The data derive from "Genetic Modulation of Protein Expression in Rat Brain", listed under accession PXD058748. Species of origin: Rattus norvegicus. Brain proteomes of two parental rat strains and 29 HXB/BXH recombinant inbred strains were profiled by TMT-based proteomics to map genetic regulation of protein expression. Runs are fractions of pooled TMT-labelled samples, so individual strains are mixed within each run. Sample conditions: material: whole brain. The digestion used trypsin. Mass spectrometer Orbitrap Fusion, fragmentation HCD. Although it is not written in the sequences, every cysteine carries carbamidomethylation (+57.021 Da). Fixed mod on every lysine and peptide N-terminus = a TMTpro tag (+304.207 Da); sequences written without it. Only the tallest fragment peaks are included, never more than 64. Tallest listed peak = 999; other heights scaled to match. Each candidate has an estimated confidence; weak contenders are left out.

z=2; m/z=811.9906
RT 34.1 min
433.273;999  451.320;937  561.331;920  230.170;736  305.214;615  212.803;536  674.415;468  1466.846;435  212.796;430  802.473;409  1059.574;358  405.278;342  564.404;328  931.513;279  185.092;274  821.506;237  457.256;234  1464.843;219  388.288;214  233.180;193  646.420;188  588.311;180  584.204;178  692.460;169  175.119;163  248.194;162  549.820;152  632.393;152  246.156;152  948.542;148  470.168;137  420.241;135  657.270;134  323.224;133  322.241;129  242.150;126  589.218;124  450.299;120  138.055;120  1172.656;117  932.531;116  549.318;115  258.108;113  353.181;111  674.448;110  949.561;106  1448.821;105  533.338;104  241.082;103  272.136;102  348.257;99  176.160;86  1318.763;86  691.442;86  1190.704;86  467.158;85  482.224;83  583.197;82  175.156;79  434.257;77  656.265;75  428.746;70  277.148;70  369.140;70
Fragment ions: 242.15 internal QL; 258.11 internal QE; 305.21 intact tag; 405.28 a1; 433.27 b1; 451.32 y1; 533.34 a2; 561.33 b2; 564.40 y2; 646.42 a3; 674.42 b3; 674.45 y3-H2O; 692.46 y3; 802.47 b4; 821.51 y4; 931.51 b5; 932.53 y5-NH3; 949.56 y5; 1059.57 b6; 1172.66 b7; 1190.70 y7
Candidate: QQLQEQLK (0.99)
Modified residues: only the fixed ones
Formula: C59[13C]14H125N15[15N]4O21
Monoisotopic mass: 1621.9649 Da
Precursor error: +1.1 ppm
Cleavages seen: 7 of 7
Residues whose order the peaks leave open: none